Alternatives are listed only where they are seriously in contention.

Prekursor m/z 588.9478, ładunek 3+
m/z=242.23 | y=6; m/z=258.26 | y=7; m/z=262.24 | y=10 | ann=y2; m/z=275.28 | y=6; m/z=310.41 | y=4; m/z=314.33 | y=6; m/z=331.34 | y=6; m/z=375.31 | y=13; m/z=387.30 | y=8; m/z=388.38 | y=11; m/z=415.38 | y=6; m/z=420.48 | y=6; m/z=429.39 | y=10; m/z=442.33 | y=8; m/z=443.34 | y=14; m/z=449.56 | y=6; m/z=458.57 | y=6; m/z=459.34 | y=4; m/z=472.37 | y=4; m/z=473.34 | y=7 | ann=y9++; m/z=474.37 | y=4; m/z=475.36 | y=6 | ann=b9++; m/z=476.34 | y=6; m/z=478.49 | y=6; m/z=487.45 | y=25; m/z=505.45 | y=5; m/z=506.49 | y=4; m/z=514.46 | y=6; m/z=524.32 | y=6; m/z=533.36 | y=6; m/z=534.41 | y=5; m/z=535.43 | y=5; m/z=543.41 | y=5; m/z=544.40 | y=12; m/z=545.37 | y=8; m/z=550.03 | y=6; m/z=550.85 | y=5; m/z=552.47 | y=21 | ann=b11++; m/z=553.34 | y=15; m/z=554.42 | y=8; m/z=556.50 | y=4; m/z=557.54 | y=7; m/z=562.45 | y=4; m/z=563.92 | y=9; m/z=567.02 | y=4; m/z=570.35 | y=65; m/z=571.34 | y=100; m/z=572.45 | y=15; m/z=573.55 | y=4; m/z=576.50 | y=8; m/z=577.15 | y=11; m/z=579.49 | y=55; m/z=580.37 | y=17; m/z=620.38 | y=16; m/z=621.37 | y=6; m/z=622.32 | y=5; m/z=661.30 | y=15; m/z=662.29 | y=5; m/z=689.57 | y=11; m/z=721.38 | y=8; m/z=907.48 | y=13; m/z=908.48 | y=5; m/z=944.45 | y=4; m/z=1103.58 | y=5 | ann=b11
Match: SSTAEDKTEGPKNSASR (confidence 55%) or DRDHHPVSTVSGVSDR isolated at M+1 (confidence 10%)
Different peptides fit this precursor.

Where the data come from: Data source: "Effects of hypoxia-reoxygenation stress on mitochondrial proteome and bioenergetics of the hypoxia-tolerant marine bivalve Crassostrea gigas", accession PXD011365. This one is from Magallana gigas. Conditions of this sample: material: gill mitochondria; extract: phosphoprotein-enriched mitochondrial proteins. Proteolytic enzyme: trypsin. Fragment tolerance: 0.5 m/z.